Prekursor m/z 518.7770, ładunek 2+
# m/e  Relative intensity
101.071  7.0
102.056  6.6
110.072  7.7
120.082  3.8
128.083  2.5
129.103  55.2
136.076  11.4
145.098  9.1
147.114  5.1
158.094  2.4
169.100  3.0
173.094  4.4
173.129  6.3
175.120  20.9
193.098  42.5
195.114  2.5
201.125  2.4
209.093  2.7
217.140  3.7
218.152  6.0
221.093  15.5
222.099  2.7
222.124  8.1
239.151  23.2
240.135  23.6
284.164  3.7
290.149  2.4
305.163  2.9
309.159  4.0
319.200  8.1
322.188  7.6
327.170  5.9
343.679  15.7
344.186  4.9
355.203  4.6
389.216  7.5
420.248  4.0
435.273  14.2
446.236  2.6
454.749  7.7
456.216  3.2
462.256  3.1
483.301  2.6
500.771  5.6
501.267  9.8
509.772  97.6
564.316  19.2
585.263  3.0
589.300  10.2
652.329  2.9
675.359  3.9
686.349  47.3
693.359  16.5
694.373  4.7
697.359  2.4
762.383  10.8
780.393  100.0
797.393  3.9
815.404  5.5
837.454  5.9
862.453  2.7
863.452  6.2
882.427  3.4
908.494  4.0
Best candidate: QKSEELFR
ID confidence: secure
Chemical formula: C45H73N13O15; Explained intensity: 51%; Measured neutral mass: 1035.539 Da; Cleavage: one end was not made by the enzyme; Stretches of unproven order: none
Matched peaks: 175.12 is y1; 322.19 is y2; 435.27 is y3; 564.32 is y4; 693.36 is y5; 780.39 is y6; 908.49 is y7; 454.75 is y7^2+; 158.09 is y1-17; 305.16 is y2-17; 762.38 is y6-18; 446.24 is y7-17^2+; 239.15 is b2-18; 240.14 is b2-17; 327.17 is b3-17; 456.22 is b4-17; 697.36 is b6-18; 101.07 is a1; 509.77 is p-18^2+; 102.06 is immonium E; 120.08 is immonium F

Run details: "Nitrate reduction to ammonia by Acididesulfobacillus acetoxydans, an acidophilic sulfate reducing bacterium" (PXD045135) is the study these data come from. Sample organism: Acididesulfobacillus acetoxydans. Recorded for this sample: strain: DSM 29876; material: cells; medium: anoxic basal medium with glycerol and yeast extract; time: mid-exponential phase; treatment: nitrate as electron acceptor (20 mM nitrate). The digest was prepared with trypsin. Fragment spectra were generated by HCD and measured on Orbitrap Exploris 480.